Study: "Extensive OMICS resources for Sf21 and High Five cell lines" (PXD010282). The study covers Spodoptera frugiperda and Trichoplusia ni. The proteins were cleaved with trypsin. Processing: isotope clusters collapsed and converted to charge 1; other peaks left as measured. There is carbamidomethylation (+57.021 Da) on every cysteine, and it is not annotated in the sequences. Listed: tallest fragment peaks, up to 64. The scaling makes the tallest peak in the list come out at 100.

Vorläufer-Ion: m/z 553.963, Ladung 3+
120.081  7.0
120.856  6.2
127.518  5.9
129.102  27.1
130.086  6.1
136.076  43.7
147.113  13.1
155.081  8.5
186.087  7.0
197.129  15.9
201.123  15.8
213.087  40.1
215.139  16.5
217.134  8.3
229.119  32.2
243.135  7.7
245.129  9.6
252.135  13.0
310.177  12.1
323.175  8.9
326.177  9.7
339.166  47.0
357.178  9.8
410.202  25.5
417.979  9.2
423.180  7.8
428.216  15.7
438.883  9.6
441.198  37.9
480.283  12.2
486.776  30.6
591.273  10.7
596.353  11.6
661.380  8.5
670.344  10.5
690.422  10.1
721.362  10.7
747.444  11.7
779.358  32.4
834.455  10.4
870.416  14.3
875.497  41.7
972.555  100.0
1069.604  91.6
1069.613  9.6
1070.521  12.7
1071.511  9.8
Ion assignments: 129.10 (y1-H2O), 130.09 (y1-NH3), 136.08 (imm. Y), 147.11 (y1), 155.08 (internal PG), 186.09 (internal NA), 215.14 (a2), 243.14 (b2), 252.14 (internal PPG), 310.18 (y2), 323.18 (internal PPGA), 339.17 (b3-H2O), 357.18 (b3), 410.20 (b4-H2O), 428.22 (b4), 480.28 (y4), 486.78 (y10++), 591.27 (b5), 690.42 (y6), 747.44 (y7), 875.50 (y9), 972.56 (y10), 1069.60 (y11)
Proposed sequence: EINAYPPGAGPLAVYK (0.99)
Modified residues: none; Formula: C78H118N18O22; Monoisotopic mass: 1658.8668 Da